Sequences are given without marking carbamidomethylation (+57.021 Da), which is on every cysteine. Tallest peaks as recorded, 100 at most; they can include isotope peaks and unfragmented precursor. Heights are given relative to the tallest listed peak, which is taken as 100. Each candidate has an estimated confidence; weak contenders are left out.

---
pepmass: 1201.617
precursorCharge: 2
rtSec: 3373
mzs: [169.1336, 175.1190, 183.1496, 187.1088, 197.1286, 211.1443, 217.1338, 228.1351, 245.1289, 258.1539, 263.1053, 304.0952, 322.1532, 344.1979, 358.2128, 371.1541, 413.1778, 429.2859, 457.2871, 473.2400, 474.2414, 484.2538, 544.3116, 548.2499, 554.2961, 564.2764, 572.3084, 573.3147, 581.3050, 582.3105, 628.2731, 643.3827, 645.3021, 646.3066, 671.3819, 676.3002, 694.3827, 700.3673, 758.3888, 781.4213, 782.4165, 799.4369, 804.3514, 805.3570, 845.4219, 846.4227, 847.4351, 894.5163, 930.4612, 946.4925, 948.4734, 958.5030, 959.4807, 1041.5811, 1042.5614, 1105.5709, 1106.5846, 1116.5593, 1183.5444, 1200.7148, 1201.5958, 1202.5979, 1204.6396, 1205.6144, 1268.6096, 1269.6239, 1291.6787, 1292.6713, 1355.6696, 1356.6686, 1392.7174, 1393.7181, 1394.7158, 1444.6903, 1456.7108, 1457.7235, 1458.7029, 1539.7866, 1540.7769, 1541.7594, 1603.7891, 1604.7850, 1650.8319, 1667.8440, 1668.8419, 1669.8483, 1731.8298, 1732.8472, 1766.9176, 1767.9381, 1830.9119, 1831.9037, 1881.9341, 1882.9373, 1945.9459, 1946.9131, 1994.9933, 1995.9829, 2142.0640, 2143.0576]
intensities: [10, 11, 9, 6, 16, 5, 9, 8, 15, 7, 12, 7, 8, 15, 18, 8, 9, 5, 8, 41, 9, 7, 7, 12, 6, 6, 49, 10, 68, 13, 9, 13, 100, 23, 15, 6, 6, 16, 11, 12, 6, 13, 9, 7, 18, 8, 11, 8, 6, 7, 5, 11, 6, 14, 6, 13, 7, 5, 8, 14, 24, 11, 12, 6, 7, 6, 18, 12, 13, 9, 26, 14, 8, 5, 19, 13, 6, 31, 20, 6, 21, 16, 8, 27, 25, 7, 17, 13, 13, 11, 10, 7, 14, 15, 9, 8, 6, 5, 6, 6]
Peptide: VPFLDVQFTSYFLSLPPEM[+15.9949]R, 90%
Mods: oxidation on M19 | Chemical formula: C114H168N24O31S | Calculated monoisotopic mass: 2401.2028 Da | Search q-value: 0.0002 | Precursor neutral mass: 2401.219 Da | Stretches of unproven order: V1-P2, S10-Y11, P17-E18
Fragment assignments: 175.1190 is y1 | 322.1532 is y2 | 548.2499 is y4 | 645.3021 is y5 | 758.3888 is y6 | 845.4219 is y7 | 958.5030 is y8 | 1105.5709 is y9 | 1355.6696 is y11 | 1456.7108 is y12 | 1603.7891 is y13 | 1731.8298 is y14 | 1830.9119 is y15 | 1945.9459 is y16 | 197.1286 is b2 | 344.1979 is b3 | 457.2871 is b4 | 572.3084 is b5 | 671.3819 is b6 | 799.4369 is b7 | 946.4925 is b8 | 258.1539 is y2-CH4SO | 484.2538 is y4-CH4SO | 581.3050 is y5-CH4SO | 628.2731 is y5-NH3 | 1204.6396 is y10-CH4SO | 1392.7174 is y12-CH4SO | 1667.8440 is y14-CH4SO | 1766.9176 is y15-CH4SO | 1881.9341 is y16-CH4SO | 554.2961 is b5-H2O | 781.4213 is b7-H2O | 1116.5593 is b10-H2O | 1539.7866 is b13-H2O | 169.1336 is a2 | 429.2859 is a4 | 544.3116 is a5 | 643.3827 is a6 | 183.1496 is LP-CO internal | 211.1443 is LP internal | 217.1338 is PF-CO internal | 228.1351 is VQ internal | 245.1289 is PF internal | 358.2128 is PFL internal | 473.2400 is PFLD internal | 700.3673 is PFLDVQ internal | 474.2414 is PFLD internal isotope | 573.3147 is b5 isotope | 582.3105 is y5-CH4SO isotope | 646.3066 is y5 isotope | 846.4227 is y7 isotope | 1356.6686 is y11 isotope | 1393.7181 is y12-CH4SO isotope | 1394.7158 is y12-CH4SO 2nd isotope | 1457.7235 is y12 isotope | 1540.7769 is b13-H2O isotope | 1604.7850 is y13 isotope | 1668.8419 is y14-CH4SO isotope | 1669.8483 is y14-CH4SO 2nd isotope | 1732.8472 is y14 isotope | 1831.9037 is y15 isotope | 1882.9373 is y16-CH4SO isotope

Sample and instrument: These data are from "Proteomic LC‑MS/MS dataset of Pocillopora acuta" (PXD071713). Sampled organism(s): Pocillopora acuta. The study asks which coral proteins change at the onset of metamorphosis, from swimming planula to the metamorphosis-committed settler (stage 4). Pools of larvae from distinct brooding Pocillopora acuta parent colonies were sampled at both stages to consider maternal carry-over effects. Protease for the digest: trypsin. Instrument: Q Exactive HF, HCD.